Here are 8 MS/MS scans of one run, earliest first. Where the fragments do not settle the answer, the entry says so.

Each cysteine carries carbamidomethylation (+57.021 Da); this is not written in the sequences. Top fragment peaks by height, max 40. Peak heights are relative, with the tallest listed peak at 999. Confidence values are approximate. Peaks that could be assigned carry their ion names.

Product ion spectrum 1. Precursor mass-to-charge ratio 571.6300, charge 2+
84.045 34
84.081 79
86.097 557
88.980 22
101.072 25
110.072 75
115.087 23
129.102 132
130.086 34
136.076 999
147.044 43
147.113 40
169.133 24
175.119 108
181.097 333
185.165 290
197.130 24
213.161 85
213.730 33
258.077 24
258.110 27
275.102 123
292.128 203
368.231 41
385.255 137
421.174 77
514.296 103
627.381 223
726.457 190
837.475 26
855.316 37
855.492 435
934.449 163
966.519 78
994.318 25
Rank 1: no peptide assigned
Observed mass: 1141.245 Da

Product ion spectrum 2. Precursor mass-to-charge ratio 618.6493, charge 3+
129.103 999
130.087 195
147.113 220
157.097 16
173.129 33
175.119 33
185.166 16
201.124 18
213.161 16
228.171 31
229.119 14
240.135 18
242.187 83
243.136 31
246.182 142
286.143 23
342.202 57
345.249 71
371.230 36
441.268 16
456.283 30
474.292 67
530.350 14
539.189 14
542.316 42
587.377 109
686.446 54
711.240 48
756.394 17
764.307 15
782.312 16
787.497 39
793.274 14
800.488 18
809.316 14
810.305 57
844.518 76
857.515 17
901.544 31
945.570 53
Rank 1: unidentified
Observed mass: 1852.926 Da

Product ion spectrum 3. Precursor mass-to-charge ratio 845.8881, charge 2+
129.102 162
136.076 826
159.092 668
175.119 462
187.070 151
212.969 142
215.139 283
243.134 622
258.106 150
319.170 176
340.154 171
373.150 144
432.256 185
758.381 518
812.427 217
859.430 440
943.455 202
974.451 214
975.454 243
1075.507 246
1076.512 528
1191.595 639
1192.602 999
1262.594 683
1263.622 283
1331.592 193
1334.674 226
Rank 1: unknown
Observed mass: 1689.762 Da

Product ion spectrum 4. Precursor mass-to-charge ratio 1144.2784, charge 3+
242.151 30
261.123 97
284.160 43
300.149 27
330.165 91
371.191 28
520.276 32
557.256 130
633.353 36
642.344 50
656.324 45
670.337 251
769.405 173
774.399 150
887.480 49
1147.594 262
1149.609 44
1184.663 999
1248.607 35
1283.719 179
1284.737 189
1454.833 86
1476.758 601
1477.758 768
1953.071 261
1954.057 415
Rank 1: no confident match
Observed mass: 3429.813 Da

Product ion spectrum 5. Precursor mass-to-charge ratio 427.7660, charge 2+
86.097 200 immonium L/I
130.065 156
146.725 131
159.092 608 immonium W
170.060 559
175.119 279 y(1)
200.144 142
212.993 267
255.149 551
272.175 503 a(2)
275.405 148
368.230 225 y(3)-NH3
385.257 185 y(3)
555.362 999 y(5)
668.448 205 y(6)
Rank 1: WLGLPIR (medium); alternatively WLAVPLR (very low)
More than one sequence is compatible with the scan.
Observed mass: 853.517 Da

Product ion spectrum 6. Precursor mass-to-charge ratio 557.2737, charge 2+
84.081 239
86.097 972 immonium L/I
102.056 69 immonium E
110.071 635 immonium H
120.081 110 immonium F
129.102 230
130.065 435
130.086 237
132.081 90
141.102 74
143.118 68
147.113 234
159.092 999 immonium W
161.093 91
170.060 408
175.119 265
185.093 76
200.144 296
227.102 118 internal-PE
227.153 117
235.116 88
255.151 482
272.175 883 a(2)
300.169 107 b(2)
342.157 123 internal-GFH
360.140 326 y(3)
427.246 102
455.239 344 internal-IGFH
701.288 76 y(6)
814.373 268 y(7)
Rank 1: WLIGFHPED (very low)
Observed mass: 1112.533 Da

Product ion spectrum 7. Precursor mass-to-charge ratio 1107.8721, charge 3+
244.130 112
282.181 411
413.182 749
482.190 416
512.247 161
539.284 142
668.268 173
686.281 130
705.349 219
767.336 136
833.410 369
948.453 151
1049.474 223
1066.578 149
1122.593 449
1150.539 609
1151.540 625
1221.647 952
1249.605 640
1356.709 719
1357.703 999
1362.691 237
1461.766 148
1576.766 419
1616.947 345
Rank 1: no peptide assigned
Observed mass: 3320.594 Da

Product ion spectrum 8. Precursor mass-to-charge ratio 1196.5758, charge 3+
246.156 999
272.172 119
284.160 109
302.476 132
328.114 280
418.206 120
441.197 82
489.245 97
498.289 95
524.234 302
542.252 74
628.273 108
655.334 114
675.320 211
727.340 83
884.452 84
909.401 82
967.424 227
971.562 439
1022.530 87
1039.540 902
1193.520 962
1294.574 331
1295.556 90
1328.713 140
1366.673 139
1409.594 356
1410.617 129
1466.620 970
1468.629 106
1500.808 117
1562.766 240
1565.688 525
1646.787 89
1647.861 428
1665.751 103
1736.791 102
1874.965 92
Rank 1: unknown
Observed mass: 3586.706 Da

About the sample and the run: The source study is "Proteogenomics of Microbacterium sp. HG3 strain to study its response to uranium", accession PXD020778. The sample analysed here came from Microbacterium sp. The sample: strain: HG3. Peptides were generated by digestion with trypsin. Acquired on Q Exactive HF.